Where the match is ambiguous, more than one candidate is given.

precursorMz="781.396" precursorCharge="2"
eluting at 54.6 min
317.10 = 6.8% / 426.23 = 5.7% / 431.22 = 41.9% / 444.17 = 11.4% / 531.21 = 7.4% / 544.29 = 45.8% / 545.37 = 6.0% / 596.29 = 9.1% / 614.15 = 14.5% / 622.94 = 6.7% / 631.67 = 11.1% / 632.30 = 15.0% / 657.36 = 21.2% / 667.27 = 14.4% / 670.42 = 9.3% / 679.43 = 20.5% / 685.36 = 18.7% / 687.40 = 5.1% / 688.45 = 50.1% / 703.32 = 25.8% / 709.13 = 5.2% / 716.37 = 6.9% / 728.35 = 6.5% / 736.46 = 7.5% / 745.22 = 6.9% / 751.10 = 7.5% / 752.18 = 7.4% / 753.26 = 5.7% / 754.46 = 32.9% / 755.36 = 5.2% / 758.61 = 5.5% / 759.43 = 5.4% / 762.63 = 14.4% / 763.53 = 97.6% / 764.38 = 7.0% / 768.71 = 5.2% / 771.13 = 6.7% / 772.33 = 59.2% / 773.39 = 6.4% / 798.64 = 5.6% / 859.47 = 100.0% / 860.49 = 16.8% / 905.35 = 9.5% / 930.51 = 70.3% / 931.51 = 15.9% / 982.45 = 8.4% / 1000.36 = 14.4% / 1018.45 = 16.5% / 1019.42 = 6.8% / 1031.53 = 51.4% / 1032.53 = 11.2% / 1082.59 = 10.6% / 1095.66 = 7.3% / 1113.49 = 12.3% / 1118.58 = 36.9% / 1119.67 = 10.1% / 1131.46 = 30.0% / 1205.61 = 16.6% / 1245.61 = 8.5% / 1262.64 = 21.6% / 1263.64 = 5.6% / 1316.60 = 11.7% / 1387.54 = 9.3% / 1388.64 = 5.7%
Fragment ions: 317.10 is y3 +AAR; 431.22 is y4 +N; 544.29 is y5 +I; 657.36 is y6 +I; 859.47 is y8 +SD; 930.51 is y9 +A; 1031.53 is y10 +T; 1118.58 is y11 +S; 1205.61 is y12 +S; 1262.64 is y13 +G; 688.45 is y14^2+ +I; 444.17 is b5; 531.21 is b6 +S; 632.30 is b7 +T; 703.32 is b8 +A; 905.35 is b10 +SD; 1018.45 is b11 +I; 1131.46 is b12 +I; 1245.61 is b13 +N; 1316.60 is b14 +A; 1387.54 is b15 +A; 754.46 is y7-H2O; 622.94 is y13-H2O^2+; 679.43 is y14-H2O^2+; 426.23 is b5-H2O; 614.15 is b7-H2O; 685.36 is b8-H2O; 1000.36 is b11-H2O; 1113.49 is b12-H2O; 545.37 is y5 isotope; 860.49 is y8 isotope; 931.51 is y9 isotope; 1019.42 is b11 isotope; 1032.53 is y10 isotope; 1119.67 is y11 isotope; 1263.64 is y13 isotope; 1388.64 is b15 isotope
Suggested sequence: ADIGSSTASDIINAAR
Chance of being right: 0.99
Intensity explained: 70%
Cleavages seen: 13 of 15
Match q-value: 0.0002
Source protein: DNA repair and recombination protein RadA (radA, Q48328)
Position in protein: 43-58
Organism: Haloferax volcanii
Observed mass: 1560.777 Da
Residues the ladder does not order: A1-D2, S9-D10

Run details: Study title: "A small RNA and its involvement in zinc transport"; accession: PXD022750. The sample was prepared from Haloferax volcanii. Recorded for this sample: strain: H66; genotype: wild type; material: cells; extract: cytosolic fraction; medium: Hv-Ca medium with uracil; time: exponential phase (OD650 0.6-0.74). Peptides were generated by digestion with trypsin. Run on LTQ Orbitrap Velos, fragmented with CID. Fragment tolerance: 0.5 m/z.